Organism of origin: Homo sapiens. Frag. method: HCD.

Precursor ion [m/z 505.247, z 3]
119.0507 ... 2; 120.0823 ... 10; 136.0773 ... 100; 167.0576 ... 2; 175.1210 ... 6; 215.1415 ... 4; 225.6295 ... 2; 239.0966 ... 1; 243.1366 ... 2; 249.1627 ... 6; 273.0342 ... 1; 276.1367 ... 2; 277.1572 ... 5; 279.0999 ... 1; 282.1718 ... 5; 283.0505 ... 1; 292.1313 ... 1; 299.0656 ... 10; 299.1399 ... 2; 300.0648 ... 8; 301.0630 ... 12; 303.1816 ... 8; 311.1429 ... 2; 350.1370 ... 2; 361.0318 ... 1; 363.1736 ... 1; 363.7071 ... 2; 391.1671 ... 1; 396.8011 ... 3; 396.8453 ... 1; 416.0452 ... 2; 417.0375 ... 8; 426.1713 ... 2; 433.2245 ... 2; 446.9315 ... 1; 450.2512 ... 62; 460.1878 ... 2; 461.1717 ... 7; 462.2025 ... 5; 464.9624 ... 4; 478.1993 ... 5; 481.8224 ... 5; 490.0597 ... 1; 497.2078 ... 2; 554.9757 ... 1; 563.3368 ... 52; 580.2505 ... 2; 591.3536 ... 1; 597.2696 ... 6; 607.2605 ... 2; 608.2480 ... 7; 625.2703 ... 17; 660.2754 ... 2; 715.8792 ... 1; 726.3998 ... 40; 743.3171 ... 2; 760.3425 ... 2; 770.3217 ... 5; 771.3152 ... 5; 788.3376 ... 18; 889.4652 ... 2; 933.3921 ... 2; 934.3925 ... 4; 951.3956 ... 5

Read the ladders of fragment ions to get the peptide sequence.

The precursor is at m/z 505.247, its charge is 3+, and its neutral mass is 1512.719 Da.

Start at 19.018 (water plus a proton) and follow the y series from the C-terminus:
y1 175.1210: +156.1032 = R
y2 303.1816: +128.0606 = Q
y3 450.2512: +147.0696 = F
y4 563.3368: +113.0856 = L/I
y5 726.3998: +163.0630 = Y
y6 889.4652: +163.0654 = Y
Last y -> MH+ (whole peptide): 624.26 = a gap that this step does not resolve

b ions read from the N-terminal end; the starting point is a proton (1.007):
b(n) 363.1736: +362.1663 = a gap that this step does not resolve
b(n) 478.1993: +115.0257 = D
b(n) 625.2703: +147.0710 = F
b(n) 788.3376: +163.0673 = Y
b(n) 951.3956: +163.0580 = Y

From these steps alone: [362.1663]DFYYLFQR. I and L are not distinguished.

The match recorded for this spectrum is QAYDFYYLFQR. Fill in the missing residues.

362.1663 Da is QAY, whose residues add up to 362.159.
Whole peptide: calculated 1512.704 Da, measured 1512.719.

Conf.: 99%
Marked peaks:
| m/z | ion |
|---|---|
| 120.0823 | immonium F |
| 136.0773 | immonium Y |
| 175.1210 | y1+ |
| 225.6295 | y3++ |
| 249.1627 | int(YL-CO) |
| 276.1367 | int(FQ) |
| 277.1572 | int(YL) |
| 279.0999 | int(YD) |
| 282.1718 | y4++ |
| 303.1816 | y2+ |
| 311.1429 | int(FY) |
| 350.1370 | int(AYD) |
| 363.1736 | b3+ |
| 363.7071 | y5++ |
| 426.1713 | int(YDF) |
| 433.2245 | y3-NH3+ |
| 450.2512 | y3+ |
| 460.1878 | b4-H2O+ |
| 461.1717 | b4-NH3+ |
| 478.1993 | b4+ |
| 497.2078 | int(AYDF) |
| 563.3368 | y4+ |
| 597.2696 | a5+ |
| 607.2605 | b5-H2O+ |
| 608.2480 | b5-NH3+ |
| 625.2703 | b5+ |
| 726.3998 | y5+ |
| 760.3425 | a6+ |
| 770.3217 | b6-H2O+ |
| 771.3152 | b6-NH3+ |
| 788.3376 | b6+ |
| 889.4652 | y6+ |
| 933.3921 | b7-H2O+ |
| 951.3956 | b7+ |